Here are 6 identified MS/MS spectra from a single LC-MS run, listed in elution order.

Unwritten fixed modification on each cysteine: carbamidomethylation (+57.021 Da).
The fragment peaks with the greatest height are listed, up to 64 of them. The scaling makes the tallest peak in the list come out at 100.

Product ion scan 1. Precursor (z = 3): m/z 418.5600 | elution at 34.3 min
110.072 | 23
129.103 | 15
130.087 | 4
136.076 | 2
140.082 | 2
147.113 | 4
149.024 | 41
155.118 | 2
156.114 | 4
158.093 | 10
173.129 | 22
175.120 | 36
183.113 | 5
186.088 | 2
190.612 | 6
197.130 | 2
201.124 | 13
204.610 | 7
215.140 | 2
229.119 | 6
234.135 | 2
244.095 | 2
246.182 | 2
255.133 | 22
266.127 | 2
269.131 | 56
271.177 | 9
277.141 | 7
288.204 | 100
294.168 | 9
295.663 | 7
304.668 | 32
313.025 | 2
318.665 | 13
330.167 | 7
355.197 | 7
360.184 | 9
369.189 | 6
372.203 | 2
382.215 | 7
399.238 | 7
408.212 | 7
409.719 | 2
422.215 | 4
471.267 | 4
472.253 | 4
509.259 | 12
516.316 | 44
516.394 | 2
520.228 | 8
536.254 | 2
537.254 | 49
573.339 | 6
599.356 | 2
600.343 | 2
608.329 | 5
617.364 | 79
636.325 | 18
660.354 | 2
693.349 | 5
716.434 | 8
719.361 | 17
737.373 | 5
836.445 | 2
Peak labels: y(1) +R at 175.120 | y(2) +L at 288.204 | y(4) +VE at 516.316 | y(5) +T at 617.364 | y(6) +V at 716.434 | b(2) +HR at 294.168 | b(3) +N at 408.212 | b(3)^2+ at 204.610 | b(4) +E at 537.254 | b(4)^2+ at 269.131 | b(5) +V at 636.325 | b(5)^2+ at 318.665 | b(6) +T at 737.373 | b(6)^2+ at 369.189 | b(7) +V at 836.445 | y(1)-NH3 at 158.093 | y(2)-NH3 at 271.177 | y(3)-H2O at 399.238 | y(5)-H2O at 599.356 | y(5)-NH3 at 600.343 | b(2)-NH3 at 277.141 | b(4)-NH3 at 520.228 | b(6)-H2O at 719.361 | b(6)-H2O^2+ at 360.184 | b(7)-H2O^2+ at 409.719 | a(4) at 509.259 | a(5) at 608.329 | int. VT-CO at 173.129 | int. VT-H2O at 183.113 | int. VT at 201.124 | int. EV at 229.119 | int. NE at 244.095 | int. EVT at 330.167 | H immonium at 110.072
Suggested sequence: HRNEVTVELR with an M+1 precursor
Match probability: 0.90
Alternatives: n/a

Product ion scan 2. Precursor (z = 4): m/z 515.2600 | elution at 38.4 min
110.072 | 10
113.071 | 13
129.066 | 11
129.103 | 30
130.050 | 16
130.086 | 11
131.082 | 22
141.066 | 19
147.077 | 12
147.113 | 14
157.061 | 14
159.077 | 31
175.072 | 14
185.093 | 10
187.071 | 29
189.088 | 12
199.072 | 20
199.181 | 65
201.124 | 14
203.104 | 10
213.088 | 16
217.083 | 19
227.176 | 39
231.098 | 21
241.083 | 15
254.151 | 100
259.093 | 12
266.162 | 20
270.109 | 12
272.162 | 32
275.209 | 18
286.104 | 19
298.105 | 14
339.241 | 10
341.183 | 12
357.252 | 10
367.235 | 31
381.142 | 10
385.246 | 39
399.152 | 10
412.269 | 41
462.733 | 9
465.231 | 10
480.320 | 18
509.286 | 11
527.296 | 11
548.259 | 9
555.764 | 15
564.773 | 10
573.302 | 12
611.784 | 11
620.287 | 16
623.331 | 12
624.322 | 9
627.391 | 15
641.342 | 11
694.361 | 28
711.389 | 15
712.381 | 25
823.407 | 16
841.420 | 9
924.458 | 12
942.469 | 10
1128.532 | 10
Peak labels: y(1) +K at 147.113 | y(2) +K at 275.209 | y(3) +H at 412.269 | y(4) +N[Deamidated] at 527.296 | y(5) +N at 641.342 | y(6) +A at 712.381 | y(7) +E at 841.420 | y(8) +T at 942.469 | y(10) +GE at 1128.532 | y(10)^2+ at 564.773 | b(2) +GT at 159.077 | b(3) +I at 272.162 | b(4) +L at 385.246 | y(1)-H2O at 129.103 | y(1)-NH3 at 130.086 | y(4)-H2O at 509.286 | y(7)-H2O at 823.407 | y(8)-H2O at 924.458 | y(8)-H2O^2+ at 462.733 | y(10)-H2O^2+ at 555.764 | y(11)-H2O^2+ at 620.287 | b(2)-H2O at 141.066 | b(3)-H2O at 254.151 | b(4)-H2O at 367.235 | b(5)-H2O at 480.320 | a(2) at 131.082 | a(4) at 357.252 | int. SS-CO at 147.077 | int. SS-H2O at 157.061 | int. SS at 175.072 | int. EG at 187.071 | int. SE-CO at 189.088 | int. SE-H2O at 199.072 | int. IL-CO at 199.181 | int. IS at 201.124 | int. ET-CO at 203.104 | int. ET-H2O at 213.088 | int. SE at 217.083 | int. IL at 227.176 | int. ET at 231.098 | int. EE-H2O at 241.083 | int. EE at 259.093 | int. HK at 266.162 | H immonium at 110.072
Suggested sequence: GTILISSEEGETEANN[Deamidated]HKK
Match probability: 0.85
Alternatives: n/a

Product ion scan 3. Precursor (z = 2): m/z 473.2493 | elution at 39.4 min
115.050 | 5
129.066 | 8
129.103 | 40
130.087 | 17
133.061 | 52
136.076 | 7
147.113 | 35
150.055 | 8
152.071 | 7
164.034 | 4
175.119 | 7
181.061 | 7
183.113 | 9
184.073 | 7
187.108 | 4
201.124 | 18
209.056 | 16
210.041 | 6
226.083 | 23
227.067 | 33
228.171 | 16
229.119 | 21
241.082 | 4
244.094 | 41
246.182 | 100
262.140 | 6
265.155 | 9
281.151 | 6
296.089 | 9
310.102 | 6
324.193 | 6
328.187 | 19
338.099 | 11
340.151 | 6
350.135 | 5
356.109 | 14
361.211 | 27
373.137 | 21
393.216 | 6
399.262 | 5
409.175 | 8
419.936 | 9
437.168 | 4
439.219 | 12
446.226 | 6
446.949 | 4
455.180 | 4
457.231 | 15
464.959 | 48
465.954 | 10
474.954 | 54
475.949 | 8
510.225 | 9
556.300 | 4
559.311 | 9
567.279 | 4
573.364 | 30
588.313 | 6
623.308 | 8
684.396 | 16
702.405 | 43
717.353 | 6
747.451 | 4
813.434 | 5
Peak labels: y(1) +K at 147.113 | y(2) +V at 246.182 | y(3) +D at 361.211 | y(5) +VL at 573.364 | y(6) +Q[Deamidated] at 702.405 | b(2) +DQ at 244.094 | b(3) +Q[Deamidated] at 373.137 | y(1)-H2O at 129.103 | y(1)-NH3 at 130.087 | y(2)-H2O at 228.171 | y(6)-H2O at 684.396 | y(7)-NH3 at 813.434 | b(2)-H2O at 226.083 | b(2)-NH3 at 227.067 | b(3)-NH3 at 356.109 | b(4)-NH3 at 455.180 | b(5)-H2O at 567.279 | int. Q[Deamidated]V-CO at 201.124 | int. Q[Deamidated]V at 229.119 | int. VLD at 328.187 | int. Q[Deamidated]VLD at 457.231
Suggested sequence: DQQ[Deamidated]VLDVK
Match probability: 0.99
Alternatives: n/a

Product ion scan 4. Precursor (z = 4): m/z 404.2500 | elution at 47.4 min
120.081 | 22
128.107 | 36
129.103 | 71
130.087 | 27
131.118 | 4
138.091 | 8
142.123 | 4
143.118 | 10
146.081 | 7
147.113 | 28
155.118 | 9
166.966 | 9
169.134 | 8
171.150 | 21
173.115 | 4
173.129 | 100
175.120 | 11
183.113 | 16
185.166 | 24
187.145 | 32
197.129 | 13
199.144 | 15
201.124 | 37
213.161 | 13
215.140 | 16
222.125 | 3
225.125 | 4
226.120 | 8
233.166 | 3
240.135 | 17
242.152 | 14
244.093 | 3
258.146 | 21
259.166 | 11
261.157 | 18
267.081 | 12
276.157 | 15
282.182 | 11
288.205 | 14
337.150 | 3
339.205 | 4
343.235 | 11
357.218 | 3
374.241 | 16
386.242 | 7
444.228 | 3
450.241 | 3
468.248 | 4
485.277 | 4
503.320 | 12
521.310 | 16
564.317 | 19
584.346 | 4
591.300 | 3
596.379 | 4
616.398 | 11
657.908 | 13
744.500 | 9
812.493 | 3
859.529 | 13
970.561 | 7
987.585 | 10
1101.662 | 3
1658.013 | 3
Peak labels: y(1) +K at 147.113 | y(2) +E at 276.157 | y(4) +VK at 503.320 | y(6) +KI at 744.500 | y(7) +D at 859.529 | y(8) +Q at 987.585 | y(11)^2+ +LTL at 657.908 | b(2) +VT at 201.124 | y(1)-H2O at 129.103 | y(1)-NH3 at 130.087 | y(2)-H2O at 258.146 | y(3)-H2O at 386.242 | y(8)-NH3 at 970.561 | b(2)-H2O at 183.113 | b(3)-H2O at 282.182 | a(2) at 173.129 | int. LQDK at 485.277
Suggested sequence: VTVLTLQDKIVKEK
Match probability: 0.90
Alternatives: n/a

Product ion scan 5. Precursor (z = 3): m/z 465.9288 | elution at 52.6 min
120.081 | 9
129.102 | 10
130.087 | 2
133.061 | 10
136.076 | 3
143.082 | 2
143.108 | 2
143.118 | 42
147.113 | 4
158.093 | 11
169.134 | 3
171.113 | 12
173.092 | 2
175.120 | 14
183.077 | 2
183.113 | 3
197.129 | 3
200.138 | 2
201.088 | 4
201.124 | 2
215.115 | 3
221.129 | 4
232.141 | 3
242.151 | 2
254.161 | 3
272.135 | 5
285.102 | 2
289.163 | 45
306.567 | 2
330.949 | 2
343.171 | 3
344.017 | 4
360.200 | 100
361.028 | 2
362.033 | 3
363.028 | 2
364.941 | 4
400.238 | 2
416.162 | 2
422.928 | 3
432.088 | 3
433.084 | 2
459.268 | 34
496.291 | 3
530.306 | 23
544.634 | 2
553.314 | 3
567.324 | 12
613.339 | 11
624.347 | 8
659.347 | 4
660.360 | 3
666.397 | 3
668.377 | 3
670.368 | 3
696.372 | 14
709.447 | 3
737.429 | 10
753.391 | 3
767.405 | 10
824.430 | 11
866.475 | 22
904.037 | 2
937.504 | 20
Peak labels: y(1) +R at 175.120 | y(2) +G at 232.141 | y(3) +G at 289.163 | y(4) +A at 360.200 | y(5) +V at 459.268 | y(6) +A at 530.306 | y(7) +E at 659.347 | y(12)^2+ at 613.339 | b(2) +GL at 171.113 | b(5) +PRE at 553.314 | b(6) +L at 666.397 | b(7) +A at 737.429 | b(8) +E at 866.475 | b(9) +A at 937.504 | y(1)-NH3 at 158.093 | y(2)-NH3 at 215.115 | y(3)-NH3 at 272.135 | y(4)-NH3 at 343.171 | a(2) at 143.118 | int. AE-CO at 173.092 | int. AE-H2O at 183.077 | int. AE at 201.088 | int. AVA at 242.151 | int. PR at 254.161 | int. LPRE at 496.291 | int. PRELA at 567.324 | int. PRELAE at 696.372
Suggested sequence: GLPRELAEAVAGGR
Match probability: 0.99
Alternatives: n/a

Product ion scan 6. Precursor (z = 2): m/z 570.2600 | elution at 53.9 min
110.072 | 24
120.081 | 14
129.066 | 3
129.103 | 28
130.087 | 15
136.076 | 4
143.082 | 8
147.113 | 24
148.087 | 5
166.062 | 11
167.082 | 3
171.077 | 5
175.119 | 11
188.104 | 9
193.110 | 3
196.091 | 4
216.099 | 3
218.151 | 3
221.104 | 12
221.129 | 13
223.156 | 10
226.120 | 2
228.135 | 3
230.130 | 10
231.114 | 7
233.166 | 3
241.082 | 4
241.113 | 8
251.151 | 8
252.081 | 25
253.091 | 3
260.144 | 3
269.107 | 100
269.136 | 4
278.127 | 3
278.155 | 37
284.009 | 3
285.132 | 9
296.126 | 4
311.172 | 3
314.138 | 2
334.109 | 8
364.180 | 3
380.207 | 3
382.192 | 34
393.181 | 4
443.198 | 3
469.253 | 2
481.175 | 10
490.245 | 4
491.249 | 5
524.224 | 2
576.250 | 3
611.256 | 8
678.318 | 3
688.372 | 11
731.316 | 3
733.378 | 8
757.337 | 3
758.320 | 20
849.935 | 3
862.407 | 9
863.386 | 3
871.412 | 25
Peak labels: y(1) +K at 147.113 | y(2) +M at 278.155 | y(3) +N[Deamidated] at 393.181 | y(4) +M at 524.224 | y(5) +S at 611.256 | y(6) +F at 758.320 | y(7) +I at 871.412 | b(2) +MH at 269.107 | b(3) +I at 382.192 | y(1)-H2O at 129.103 | y(1)-NH3 at 130.087 | y(2)-H2O at 260.144 | b(3)-H2O at 364.180 | a(2) at 241.113 | int. HI-CO at 223.156 | int. HI at 251.151 | int. SMN[Deamidated] at 334.109 | int. FSMN[Deamidated] at 481.175 | H immonium at 110.072 | F immonium at 120.081
Suggested sequence: MHIFSMN[Deamidated]MK
Match probability: 0.90
Alternatives: n/a

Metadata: Origin (species): Homo sapiens. Proteolysis: trypsin. Fragmentation mode: HCD.